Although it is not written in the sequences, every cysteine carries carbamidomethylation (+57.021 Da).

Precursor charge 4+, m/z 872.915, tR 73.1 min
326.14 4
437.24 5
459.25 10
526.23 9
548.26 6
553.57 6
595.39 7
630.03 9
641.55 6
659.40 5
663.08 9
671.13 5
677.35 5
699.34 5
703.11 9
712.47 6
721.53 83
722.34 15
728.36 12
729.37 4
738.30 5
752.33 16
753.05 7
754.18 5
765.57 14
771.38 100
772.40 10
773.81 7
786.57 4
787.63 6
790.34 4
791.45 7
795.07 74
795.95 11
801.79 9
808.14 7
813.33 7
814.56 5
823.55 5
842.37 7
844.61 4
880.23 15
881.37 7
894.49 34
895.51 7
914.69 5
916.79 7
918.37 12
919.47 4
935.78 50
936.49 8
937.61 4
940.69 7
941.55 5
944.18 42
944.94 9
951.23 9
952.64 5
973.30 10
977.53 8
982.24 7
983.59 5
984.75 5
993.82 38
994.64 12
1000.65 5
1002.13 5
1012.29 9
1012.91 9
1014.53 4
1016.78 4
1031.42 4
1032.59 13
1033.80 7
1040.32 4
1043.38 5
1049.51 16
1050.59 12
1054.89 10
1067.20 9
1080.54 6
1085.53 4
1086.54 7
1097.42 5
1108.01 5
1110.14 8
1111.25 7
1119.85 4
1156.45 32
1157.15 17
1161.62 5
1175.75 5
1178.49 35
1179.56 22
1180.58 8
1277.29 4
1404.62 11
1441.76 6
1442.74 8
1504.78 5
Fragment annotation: 526.23 y4; 728.36 y6; 1085.53 y9; 1441.76 y12; 721.53 y12^2; 795.07 y13^2; 880.23 y15^2; 944.18 y16^2; 630.03 y16^3; 993.82 y17^2; 1156.45 y20^2; 771.38 y20^3; 548.26 b5; 677.35 b6; 790.34 b7; 918.37 b8; 1049.51 b9; 1178.49 b10; 1404.62 b12; 752.33 b13^2; 894.49 b16^2; 951.23 b17^2; 1031.42 b9-H2O; 729.37 y6 M+1; 919.47 b8 M+1; 1050.59 b9 M+1; 1179.56 b10 M+1
Candidates: {"TGM[Oxidation]LEELQMEPEVVQGLFPCVDELSDIHTR": "99%"}
Cleavages seen: 16 of 29 | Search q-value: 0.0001 | Order not fixed by the main ion series: T1-E5, P11-E12, P19-V21, D22-L24, S25-D26, I27-R30

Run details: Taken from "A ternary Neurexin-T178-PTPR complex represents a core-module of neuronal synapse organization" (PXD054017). Species in the dataset: Mus musculus and Rattus norvegicus. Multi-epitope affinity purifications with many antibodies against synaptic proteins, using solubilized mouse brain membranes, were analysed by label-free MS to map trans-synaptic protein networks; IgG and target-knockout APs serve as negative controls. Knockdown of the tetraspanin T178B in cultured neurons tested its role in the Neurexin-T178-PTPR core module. Sample conditions: material: brain membrane fraction; genotype: NRX3 knockout; treatment: affinity purification with anti-NRX3; method: Orbitrap Elite, CID top10. enzyme=trypsin. Fragment ions were generated by CID. The fragment scans are low resolution (about ±0.5 m/z).